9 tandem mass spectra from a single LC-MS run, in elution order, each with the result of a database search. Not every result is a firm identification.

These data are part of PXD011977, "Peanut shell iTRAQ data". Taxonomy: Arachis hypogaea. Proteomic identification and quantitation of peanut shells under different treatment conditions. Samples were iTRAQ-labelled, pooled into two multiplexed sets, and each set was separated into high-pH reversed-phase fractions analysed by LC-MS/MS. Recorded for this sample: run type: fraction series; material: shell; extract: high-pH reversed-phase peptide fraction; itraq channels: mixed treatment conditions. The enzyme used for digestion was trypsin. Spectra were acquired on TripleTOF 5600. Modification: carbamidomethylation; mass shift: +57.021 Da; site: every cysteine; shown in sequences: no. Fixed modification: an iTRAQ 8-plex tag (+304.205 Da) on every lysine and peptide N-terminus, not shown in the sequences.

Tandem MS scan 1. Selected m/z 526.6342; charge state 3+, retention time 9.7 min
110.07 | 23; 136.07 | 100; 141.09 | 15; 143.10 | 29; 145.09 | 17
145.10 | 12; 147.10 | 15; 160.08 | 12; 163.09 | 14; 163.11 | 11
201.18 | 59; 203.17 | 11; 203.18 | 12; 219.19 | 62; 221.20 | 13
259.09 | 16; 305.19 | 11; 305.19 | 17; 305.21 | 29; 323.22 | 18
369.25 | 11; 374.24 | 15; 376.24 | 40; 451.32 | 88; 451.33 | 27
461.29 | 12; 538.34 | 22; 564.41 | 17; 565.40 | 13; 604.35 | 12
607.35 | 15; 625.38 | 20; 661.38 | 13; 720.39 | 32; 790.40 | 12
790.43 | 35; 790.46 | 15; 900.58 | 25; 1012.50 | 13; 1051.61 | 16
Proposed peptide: ATENYELK as its M+2 isotope (prob. 95%)
Explained intensity: 23% | From protein: Acyl-coenzyme A oxidase (Ahy_A03g015158, A0A445DZS7) | Residues: 179-186
Annotation:
110.07 | 23 unassigned; 136.07 | 100 unassigned; 141.09 | 15 unassigned; 143.10 | 29 unassigned; 145.09 | 17 unassigned
145.10 | 12 unassigned; 147.10 | 15 unassigned; 160.08 | 12 unassigned; 163.09 | 14 unassigned; 163.11 | 11 unassigned
201.18 | 59 unassigned; 203.17 | 11 unassigned; 203.18 | 12 unassigned; 219.19 | 62 unassigned; 221.20 | 13 unassigned
259.09 | 16 unassigned; 305.19 | 11 unassigned; 305.19 | 17 unassigned; 305.21 | 29 tag ion; 323.22 | 18 unassigned
369.25 | 11 unassigned; 374.24 | 15 unassigned; 376.24 | 40 b1; 451.32 | 88 y1; 451.33 | 27 unassigned
461.29 | 12 unassigned; 538.34 | 22 unassigned; 564.41 | 17 y2; 565.40 | 13 unassigned; 604.35 | 12 unassigned
607.35 | 15 unassigned; 625.38 | 20 unassigned; 661.38 | 13 unassigned; 720.39 | 32 b4; 790.40 | 12 unassigned
790.43 | 35 unassigned; 790.46 | 15 unassigned; 900.58 | 25 unassigned; 1012.50 | 13 b6; 1051.61 | 16 unassigned

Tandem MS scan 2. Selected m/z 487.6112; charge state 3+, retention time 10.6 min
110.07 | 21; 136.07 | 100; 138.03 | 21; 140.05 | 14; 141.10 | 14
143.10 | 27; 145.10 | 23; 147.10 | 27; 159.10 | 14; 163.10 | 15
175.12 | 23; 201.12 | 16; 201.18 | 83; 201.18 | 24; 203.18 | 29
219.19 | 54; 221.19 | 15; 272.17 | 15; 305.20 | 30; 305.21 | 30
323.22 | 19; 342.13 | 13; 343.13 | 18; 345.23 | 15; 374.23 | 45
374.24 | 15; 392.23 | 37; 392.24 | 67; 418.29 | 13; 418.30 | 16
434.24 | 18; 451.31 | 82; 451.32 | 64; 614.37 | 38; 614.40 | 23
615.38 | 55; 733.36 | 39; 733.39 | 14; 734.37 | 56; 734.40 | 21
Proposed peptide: SPEDIYK as its M+1 isotope (prob. 98%)
Explained intensity: 16% | From protein: 26S proteasome non-ATPase regulatory subunit 2 homolog (Ahy_A03g015199, A0A445E060) | Residues: 340-346
Annotation:
110.07 | 21 unassigned; 136.07 | 100 unassigned; 138.03 | 21 unassigned; 140.05 | 14 unassigned; 141.10 | 14 unassigned
143.10 | 27 unassigned; 145.10 | 23 unassigned; 147.10 | 27 unassigned; 159.10 | 14 unassigned; 163.10 | 15 unassigned
175.12 | 23 unassigned; 201.12 | 16 unassigned; 201.18 | 83 unassigned; 201.18 | 24 unassigned; 203.18 | 29 unassigned
219.19 | 54 unassigned; 221.19 | 15 unassigned; 272.17 | 15 unassigned; 305.20 | 30 unassigned; 305.21 | 30 unassigned
323.22 | 19 unassigned; 342.13 | 13 unassigned; 343.13 | 18 unassigned; 345.23 | 15 unassigned; 374.23 | 45 unassigned
374.24 | 15 unassigned; 392.23 | 37 unassigned; 392.24 | 67 b1; 418.29 | 13 unassigned; 418.30 | 16 unassigned
434.24 | 18 unassigned; 451.31 | 82 unassigned; 451.32 | 64 y1; 614.37 | 38 y2; 614.40 | 23 unassigned
615.38 | 55 unassigned; 733.36 | 39 b4; 733.39 | 14 unassigned; 734.37 | 56 unassigned; 734.40 | 21 unassigned

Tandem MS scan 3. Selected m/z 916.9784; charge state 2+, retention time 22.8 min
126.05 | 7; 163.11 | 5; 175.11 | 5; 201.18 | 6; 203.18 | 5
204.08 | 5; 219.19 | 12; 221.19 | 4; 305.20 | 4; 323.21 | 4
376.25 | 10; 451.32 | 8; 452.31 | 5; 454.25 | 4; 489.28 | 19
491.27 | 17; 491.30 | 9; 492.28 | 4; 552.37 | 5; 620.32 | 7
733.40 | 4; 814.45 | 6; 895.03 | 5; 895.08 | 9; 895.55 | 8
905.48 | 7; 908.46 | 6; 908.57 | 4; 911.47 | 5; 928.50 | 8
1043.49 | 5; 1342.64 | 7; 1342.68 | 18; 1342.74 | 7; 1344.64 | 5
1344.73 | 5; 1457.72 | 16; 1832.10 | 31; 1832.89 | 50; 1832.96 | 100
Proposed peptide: AN(+0.98)EIGDNPLDLSNR (prob. 99%)
Precursor error: +11.1 ppm | Explained intensity: 25%
Annotation:
126.05 | 7 unassigned; 163.11 | 5 unassigned; 175.11 | 5 unassigned; 201.18 | 6 unassigned; 203.18 | 5 unassigned
204.08 | 5 unassigned; 219.19 | 12 unassigned; 221.19 | 4 unassigned; 305.20 | 4 unassigned; 323.21 | 4 unassigned
376.25 | 10 b1; 451.32 | 8 unassigned; 452.31 | 5 unassigned; 454.25 | 4 unassigned; 489.28 | 19 y4
491.27 | 17 b2; 491.30 | 9 unassigned; 492.28 | 4 unassigned; 552.37 | 5 unassigned; 620.32 | 7 b3
733.40 | 4 b4; 814.45 | 6 y7; 895.03 | 5 unassigned; 895.08 | 9 unassigned; 895.55 | 8 unassigned
905.48 | 7 unassigned; 908.46 | 6 p-NH3^2; 908.57 | 4 unassigned; 911.47 | 5 y8-NH3; 928.50 | 8 y8
1043.49 | 5 y9; 1342.64 | 7 y12; 1342.68 | 18 unassigned; 1342.74 | 7 unassigned; 1344.64 | 5 b10
1344.73 | 5 unassigned; 1457.72 | 16 b11; 1832.10 | 31 unassigned; 1832.89 | 50 unassigned; 1832.96 | 100 unassigned

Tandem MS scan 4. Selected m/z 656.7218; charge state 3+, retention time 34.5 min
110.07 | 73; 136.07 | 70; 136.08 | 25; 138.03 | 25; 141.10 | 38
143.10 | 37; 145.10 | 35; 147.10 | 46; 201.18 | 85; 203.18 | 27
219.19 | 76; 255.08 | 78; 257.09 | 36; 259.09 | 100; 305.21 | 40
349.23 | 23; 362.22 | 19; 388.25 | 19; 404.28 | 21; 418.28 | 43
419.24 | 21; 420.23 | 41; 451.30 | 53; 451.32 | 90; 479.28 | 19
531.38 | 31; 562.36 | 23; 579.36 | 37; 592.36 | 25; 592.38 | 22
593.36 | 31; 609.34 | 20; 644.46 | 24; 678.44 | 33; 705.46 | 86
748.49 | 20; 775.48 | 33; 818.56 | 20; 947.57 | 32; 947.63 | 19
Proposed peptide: SSLLLEMNPVQK as its M+1 isotope (prob. 80%); or SSLLLEMN(+0.98)PVQK (prob. 20%)
From protein: glutathione transferase (Ahy_A07g036942, A0A445CHG4) | Residues: 267-278
Annotation (top candidate):
110.07 | 73 unassigned; 136.07 | 70 unassigned; 136.08 | 25 unassigned; 138.03 | 25 unassigned; 141.10 | 38 unassigned
143.10 | 37 unassigned; 145.10 | 35 unassigned; 147.10 | 46 unassigned; 201.18 | 85 unassigned; 203.18 | 27 unassigned
219.19 | 76 unassigned; 255.08 | 78 unassigned; 257.09 | 36 unassigned; 259.09 | 100 unassigned; 305.21 | 40 tag ion
349.23 | 23 unassigned; 362.22 | 19 unassigned; 388.25 | 19 y4^2; 404.28 | 21 unassigned; 418.28 | 43 unassigned
419.24 | 21 unassigned; 420.23 | 41 unassigned; 451.30 | 53 unassigned; 451.32 | 90 y1; 479.28 | 19 b2
531.38 | 31 unassigned; 562.36 | 23 y2-NH3; 579.36 | 37 unassigned; 592.36 | 25 b3; 592.38 | 22 unassigned
593.36 | 31 b3 isotope; 609.34 | 20 unassigned; 644.46 | 24 unassigned; 678.44 | 33 y3; 705.46 | 86 unassigned
748.49 | 20 unassigned; 775.48 | 33 y4; 818.56 | 20 unassigned; 947.57 | 32 b6; 947.63 | 19 unassigned

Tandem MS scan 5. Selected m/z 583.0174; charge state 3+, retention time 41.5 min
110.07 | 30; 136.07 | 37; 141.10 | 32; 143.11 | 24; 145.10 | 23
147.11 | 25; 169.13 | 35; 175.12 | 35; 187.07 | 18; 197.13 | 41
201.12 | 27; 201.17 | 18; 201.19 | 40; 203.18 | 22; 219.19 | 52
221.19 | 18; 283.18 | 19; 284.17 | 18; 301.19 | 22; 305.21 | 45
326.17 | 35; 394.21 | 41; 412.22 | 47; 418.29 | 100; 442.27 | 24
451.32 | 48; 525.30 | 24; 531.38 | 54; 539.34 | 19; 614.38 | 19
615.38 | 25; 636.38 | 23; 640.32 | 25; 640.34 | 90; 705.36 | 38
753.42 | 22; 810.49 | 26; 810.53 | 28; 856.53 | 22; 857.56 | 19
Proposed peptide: ILPLDLASGEGSLR as its M+2 isotope (prob. 50%)
Annotation:
110.07 | 30 unassigned; 136.07 | 37 unassigned; 141.10 | 32 unassigned; 143.11 | 24 unassigned; 145.10 | 23 unassigned
147.11 | 25 unassigned; 169.13 | 35 unassigned; 175.12 | 35 y1; 187.07 | 18 unassigned; 197.13 | 41 unassigned
201.12 | 27 unassigned; 201.17 | 18 unassigned; 201.19 | 40 unassigned; 203.18 | 22 unassigned; 219.19 | 52 unassigned
221.19 | 18 unassigned; 283.18 | 19 unassigned; 284.17 | 18 unassigned; 301.19 | 22 unassigned; 305.21 | 45 tag ion
326.17 | 35 unassigned; 394.21 | 41 unassigned; 412.22 | 47 unassigned; 418.29 | 100 b1; 442.27 | 24 unassigned
451.32 | 48 unassigned; 525.30 | 24 unassigned; 531.38 | 54 b2; 539.34 | 19 unassigned; 614.38 | 19 unassigned
615.38 | 25 unassigned; 636.38 | 23 unassigned; 640.32 | 25 unassigned; 640.34 | 90 unassigned; 705.36 | 38 y7
753.42 | 22 unassigned; 810.49 | 26 unassigned; 810.53 | 28 unassigned; 856.53 | 22 b5; 857.56 | 19 unassigned

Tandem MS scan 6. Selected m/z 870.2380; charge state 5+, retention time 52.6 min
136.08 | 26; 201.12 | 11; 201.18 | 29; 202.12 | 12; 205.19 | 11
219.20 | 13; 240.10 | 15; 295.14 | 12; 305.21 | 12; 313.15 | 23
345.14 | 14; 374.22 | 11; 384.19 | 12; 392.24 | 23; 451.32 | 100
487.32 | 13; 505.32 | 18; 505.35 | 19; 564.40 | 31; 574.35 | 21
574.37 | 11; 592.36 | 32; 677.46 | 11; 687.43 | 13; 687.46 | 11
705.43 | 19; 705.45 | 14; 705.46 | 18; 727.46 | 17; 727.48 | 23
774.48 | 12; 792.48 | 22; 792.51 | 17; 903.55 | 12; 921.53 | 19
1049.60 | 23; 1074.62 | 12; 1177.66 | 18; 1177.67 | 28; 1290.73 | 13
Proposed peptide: SISLSEQQLVDCAGAFNNYGCN(+0.98)GGLPSQAFEYIK (prob. 40%); or SISLSEQQLVDCAGAFNNYGCNGGLPSQAFEYIK as its M+1 isotope (prob. 30%); or SISLSEQQLVDCAGAFN(+0.98)NYGCNGGLPSQAFEYIK (prob. 10%); or SISLSEQQLVDCAGAFNN(+0.98)YGCNGGLPSQAFEYIK (prob. 5%)
Annotation (top candidate):
136.08 | 26 immonium Y; 201.12 | 11 unassigned; 201.18 | 29 unassigned; 202.12 | 12 unassigned; 205.19 | 11 unassigned
219.20 | 13 unassigned; 240.10 | 15 unassigned; 295.14 | 12 unassigned; 305.21 | 12 tag ion; 313.15 | 23 internal-PSQ
345.14 | 14 internal-SEQ; 374.22 | 11 unassigned; 384.19 | 12 internal-PSQA; 392.24 | 23 b1; 451.32 | 100 y1
487.32 | 13 b2-H2O; 505.32 | 18 b2; 505.35 | 19 unassigned; 564.40 | 31 y2; 574.35 | 21 b3-H2O
574.37 | 11 unassigned; 592.36 | 32 b3; 677.46 | 11 unassigned; 687.43 | 13 b4-H2O; 687.46 | 11 unassigned
705.43 | 19 unassigned; 705.45 | 14 b4; 705.46 | 18 unassigned; 727.46 | 17 y3; 727.48 | 23 unassigned
774.48 | 12 b5-H2O; 792.48 | 22 b5; 792.51 | 17 unassigned; 903.55 | 12 unassigned; 921.53 | 19 b6
1049.60 | 23 b7; 1074.62 | 12 y6; 1177.66 | 18 b8; 1177.67 | 28 unassigned; 1290.73 | 13 b9

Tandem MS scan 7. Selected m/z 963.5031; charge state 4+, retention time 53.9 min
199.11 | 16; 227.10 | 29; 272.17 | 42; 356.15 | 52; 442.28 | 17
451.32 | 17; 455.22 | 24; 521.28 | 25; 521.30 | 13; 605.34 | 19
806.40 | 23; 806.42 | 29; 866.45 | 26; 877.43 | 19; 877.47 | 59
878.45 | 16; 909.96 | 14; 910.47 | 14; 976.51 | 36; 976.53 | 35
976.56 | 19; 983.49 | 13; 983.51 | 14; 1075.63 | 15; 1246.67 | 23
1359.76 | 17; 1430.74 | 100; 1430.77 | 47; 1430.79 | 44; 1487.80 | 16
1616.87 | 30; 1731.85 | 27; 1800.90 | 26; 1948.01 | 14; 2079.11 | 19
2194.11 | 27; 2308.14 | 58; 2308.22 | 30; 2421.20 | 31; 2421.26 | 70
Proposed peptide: TDSRPSIANLAGEN(+0.98)SFIDNLPEEVVANSYGLPR (prob. 95%)
Precursor error: +13.1 ppm | Explained intensity: 65%
Annotation:
199.11 | 16 internal-PE-CO; 227.10 | 29 internal-PE; 272.17 | 42 y2; 356.15 | 52 internal-PEE; 442.28 | 17 y4
451.32 | 17 unassigned; 455.22 | 24 unassigned; 521.28 | 25 b2; 521.30 | 13 unassigned; 605.34 | 19 y5
806.40 | 23 unassigned; 806.42 | 29 y7; 866.45 | 26 b14^2; 877.43 | 19 unassigned; 877.47 | 59 y8
878.45 | 16 unassigned; 909.96 | 14 b15^2; 910.47 | 14 unassigned; 976.51 | 36 unassigned; 976.53 | 35 y9
976.56 | 19 unassigned; 983.49 | 13 b16^2; 983.51 | 14 unassigned; 1075.63 | 15 unassigned; 1246.67 | 23 b9
1359.76 | 17 b10; 1430.74 | 100 y13; 1430.77 | 47 unassigned; 1430.79 | 44 b11; 1487.80 | 16 b12
1616.87 | 30 b13; 1731.85 | 27 unassigned; 1800.90 | 26 b15-H2O; 1948.01 | 14 b16-H2O; 2079.11 | 19 unassigned
2194.11 | 27 b18; 2308.14 | 58 b19; 2308.22 | 30 unassigned; 2421.20 | 31 b20; 2421.26 | 70 unassigned

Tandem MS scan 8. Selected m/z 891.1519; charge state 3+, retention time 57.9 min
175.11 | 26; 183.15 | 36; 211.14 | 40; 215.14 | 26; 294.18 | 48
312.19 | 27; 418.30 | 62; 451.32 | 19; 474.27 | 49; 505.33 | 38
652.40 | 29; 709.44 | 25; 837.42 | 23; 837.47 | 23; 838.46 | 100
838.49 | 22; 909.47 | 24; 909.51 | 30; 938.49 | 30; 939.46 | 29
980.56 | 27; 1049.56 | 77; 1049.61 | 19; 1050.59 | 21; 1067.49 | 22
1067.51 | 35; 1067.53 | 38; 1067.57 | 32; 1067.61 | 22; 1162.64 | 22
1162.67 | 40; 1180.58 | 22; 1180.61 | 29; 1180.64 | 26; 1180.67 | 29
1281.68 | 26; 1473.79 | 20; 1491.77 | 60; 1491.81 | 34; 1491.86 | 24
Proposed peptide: LSFGEAASLPLTIETAYEGLER (prob. 99%)
Precursor error: +10.5 ppm | Explained intensity: 54%
Annotation:
175.11 | 26 unassigned; 183.15 | 36 unassigned; 211.14 | 40 internal-LP; 215.14 | 26 unassigned; 294.18 | 48 unassigned
312.19 | 27 unassigned; 418.30 | 62 b1; 451.32 | 19 unassigned; 474.27 | 49 y4; 505.33 | 38 b2
652.40 | 29 b3; 709.44 | 25 unassigned; 837.42 | 23 y7; 837.47 | 23 unassigned; 838.46 | 100 b5
838.49 | 22 unassigned; 909.47 | 24 unassigned; 909.51 | 30 b6; 938.49 | 30 unassigned; 939.46 | 29 unassigned
980.56 | 27 b7; 1049.56 | 77 b8-H2O; 1049.61 | 19 unassigned; 1050.59 | 21 unassigned; 1067.49 | 22 unassigned
1067.51 | 35 y9; 1067.53 | 38 unassigned; 1067.57 | 32 b8; 1067.61 | 22 unassigned; 1162.64 | 22 b9-H2O
1162.67 | 40 unassigned; 1180.58 | 22 y10; 1180.61 | 29 unassigned; 1180.64 | 26 unassigned; 1180.67 | 29 b9
1281.68 | 26 unassigned; 1473.79 | 20 y13-H2O; 1491.77 | 60 y13; 1491.81 | 34 unassigned; 1491.86 | 24 b12

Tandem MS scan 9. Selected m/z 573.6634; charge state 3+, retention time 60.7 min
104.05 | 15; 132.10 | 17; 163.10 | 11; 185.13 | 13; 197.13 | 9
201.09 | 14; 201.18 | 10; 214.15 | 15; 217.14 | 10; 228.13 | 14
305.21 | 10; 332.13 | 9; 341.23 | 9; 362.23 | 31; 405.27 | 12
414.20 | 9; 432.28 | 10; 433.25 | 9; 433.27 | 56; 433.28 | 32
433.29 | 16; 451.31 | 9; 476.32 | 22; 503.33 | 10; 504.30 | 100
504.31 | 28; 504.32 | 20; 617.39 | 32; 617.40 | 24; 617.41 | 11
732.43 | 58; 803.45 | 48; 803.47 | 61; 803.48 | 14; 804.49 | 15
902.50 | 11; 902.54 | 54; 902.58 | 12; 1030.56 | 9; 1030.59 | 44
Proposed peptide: GAALN(+0.98)AVQIAEMLL (prob. 95%)
Precursor error: +5.4 ppm | Explained intensity: 49%
Annotation:
104.05 | 15 immonium M; 132.10 | 17 y1; 163.10 | 11 unassigned; 185.13 | 13 internal-AL; 197.13 | 9 unassigned
201.09 | 14 internal-AE; 201.18 | 10 unassigned; 214.15 | 15 unassigned; 217.14 | 10 unassigned; 228.13 | 14 unassigned
305.21 | 10 tag ion; 332.13 | 9 internal-AEM; 341.23 | 9 unassigned; 362.23 | 31 b1; 405.27 | 12 unassigned
414.20 | 9 unassigned; 432.28 | 10 unassigned; 433.25 | 9 unassigned; 433.27 | 56 b2; 433.28 | 32 unassigned
433.29 | 16 unassigned; 451.31 | 9 unassigned; 476.32 | 22 a3; 503.33 | 10 unassigned; 504.30 | 100 unassigned
504.31 | 28 b3; 504.32 | 20 unassigned; 617.39 | 32 b4; 617.40 | 24 unassigned; 617.41 | 11 unassigned
732.43 | 58 b5; 803.45 | 48 b6; 803.47 | 61 unassigned; 803.48 | 14 unassigned; 804.49 | 15 unassigned
902.50 | 11 unassigned; 902.54 | 54 b7; 902.58 | 12 unassigned; 1030.56 | 9 unassigned; 1030.59 | 44 b8